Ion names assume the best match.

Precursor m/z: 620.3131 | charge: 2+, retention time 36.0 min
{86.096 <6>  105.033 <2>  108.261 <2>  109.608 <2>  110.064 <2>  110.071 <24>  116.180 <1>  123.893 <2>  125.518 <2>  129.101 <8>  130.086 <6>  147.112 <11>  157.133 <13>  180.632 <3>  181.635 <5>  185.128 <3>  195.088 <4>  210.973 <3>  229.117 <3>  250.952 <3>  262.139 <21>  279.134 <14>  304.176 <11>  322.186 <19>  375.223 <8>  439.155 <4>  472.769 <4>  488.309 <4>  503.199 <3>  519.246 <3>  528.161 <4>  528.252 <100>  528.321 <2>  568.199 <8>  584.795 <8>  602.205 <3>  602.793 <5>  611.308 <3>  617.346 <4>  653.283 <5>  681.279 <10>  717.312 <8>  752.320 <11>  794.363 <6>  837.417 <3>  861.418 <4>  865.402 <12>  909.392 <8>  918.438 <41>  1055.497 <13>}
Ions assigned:
147.112 y1
262.139 y2
375.223 y3
488.309 y4
617.346 y5
861.418 y7
918.438 y8
1055.497 y9
528.252 y9++
584.795 y10++
185.128 b2
322.186 b3
752.320 b7
865.402 b8
129.101 y1-H2O
130.086 y1-NH3
519.246 y9-H2O++
304.176 b3-H2O
157.133 a2
611.308 p-H2O++
195.088 internal-HG
229.117 internal-LD
439.155 internal-HGED
86.096 imm(L/I)
110.071 imm(H)
Shortlist:
1) AIHGEDELLDK, 0.99
PTMs: none; Mass error: -2.1 ppm; Cleavages seen: 9 of 10; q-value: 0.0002

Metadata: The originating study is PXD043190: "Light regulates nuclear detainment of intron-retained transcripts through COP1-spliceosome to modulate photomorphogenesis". Organism(s): Arabidopsis thaliana. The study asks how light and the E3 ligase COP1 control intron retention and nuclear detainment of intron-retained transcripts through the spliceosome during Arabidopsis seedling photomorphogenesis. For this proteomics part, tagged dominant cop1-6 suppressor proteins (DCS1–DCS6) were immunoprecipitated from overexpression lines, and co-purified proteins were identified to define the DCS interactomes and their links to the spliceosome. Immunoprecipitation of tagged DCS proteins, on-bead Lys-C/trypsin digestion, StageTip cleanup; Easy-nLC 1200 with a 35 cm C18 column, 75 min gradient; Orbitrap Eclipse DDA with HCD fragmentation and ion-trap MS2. Digest: trypsin. The experiment used HCD for fragmentation.